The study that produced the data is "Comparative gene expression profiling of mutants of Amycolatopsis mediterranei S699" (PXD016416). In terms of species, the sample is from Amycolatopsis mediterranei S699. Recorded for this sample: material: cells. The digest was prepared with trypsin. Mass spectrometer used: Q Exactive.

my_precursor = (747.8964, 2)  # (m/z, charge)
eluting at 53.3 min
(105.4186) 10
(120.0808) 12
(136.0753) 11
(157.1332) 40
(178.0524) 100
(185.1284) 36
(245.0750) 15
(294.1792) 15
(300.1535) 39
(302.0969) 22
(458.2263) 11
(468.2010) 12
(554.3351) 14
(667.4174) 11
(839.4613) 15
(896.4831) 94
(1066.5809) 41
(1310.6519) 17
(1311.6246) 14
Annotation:
  120.0808 imm F
  157.1332 a2
  185.1284 b2
  245.0750 internal-DE
  294.1792 y2
  300.1535 b3
  302.0969 internal-DEG
  468.2010 b5-18
  554.3351 y4
  667.4174 y5
  839.4613 y7
  896.4831 y8
  1066.5809 y10
  1310.6519 y12
Plausible peptides:
1. LADEGIGGDIFLFK: 99%
PTMs: none | Monoisotopic mass: 1493.7766 Da | Precursor mass error: +1.1 ppm | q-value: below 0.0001 | Protein: Pup--protein ligase (pafA, A0A9R0NZE2) | Position in protein: 97-110 | Observed mass: 1493.778 Da | Residues whose order the peaks leave open: L1-A2, G5-I6, G8-D9, F11-L12, F13-K14